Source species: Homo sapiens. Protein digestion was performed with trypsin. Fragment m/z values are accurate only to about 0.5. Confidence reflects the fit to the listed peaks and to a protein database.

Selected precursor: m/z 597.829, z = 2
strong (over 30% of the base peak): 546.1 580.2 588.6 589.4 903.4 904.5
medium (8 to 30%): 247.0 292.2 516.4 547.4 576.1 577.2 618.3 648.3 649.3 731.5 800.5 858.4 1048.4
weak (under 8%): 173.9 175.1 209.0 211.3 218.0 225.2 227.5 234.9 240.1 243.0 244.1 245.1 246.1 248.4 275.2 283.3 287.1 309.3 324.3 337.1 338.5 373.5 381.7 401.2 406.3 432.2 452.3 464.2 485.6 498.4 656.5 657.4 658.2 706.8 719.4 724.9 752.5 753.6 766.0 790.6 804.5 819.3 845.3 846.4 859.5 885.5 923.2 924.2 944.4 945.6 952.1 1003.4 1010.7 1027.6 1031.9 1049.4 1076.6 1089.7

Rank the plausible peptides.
{"YKGDLAPLW[Trp->Kynurenin]K": "probable, 90%"}

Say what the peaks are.
y2: 337.1
y4: 547.4
y5: 618.3
y6: 731.5
y7: 846.4
y8: 903.4
y8²⁺: 452.3
y9²⁺: 516.4
b2: 292.2
b4: 464.2
b6: 648.3
b8: 858.4
b9: 1048.4
y3-H2O: 432.2
y8-H2O: 885.5
b2-NH3: 275.2
precursor-H2O²⁺: 588.6
b6 M+1: 649.3
b8 M+1: 859.5
y8 M+1: 904.5
b9 M+1: 1049.4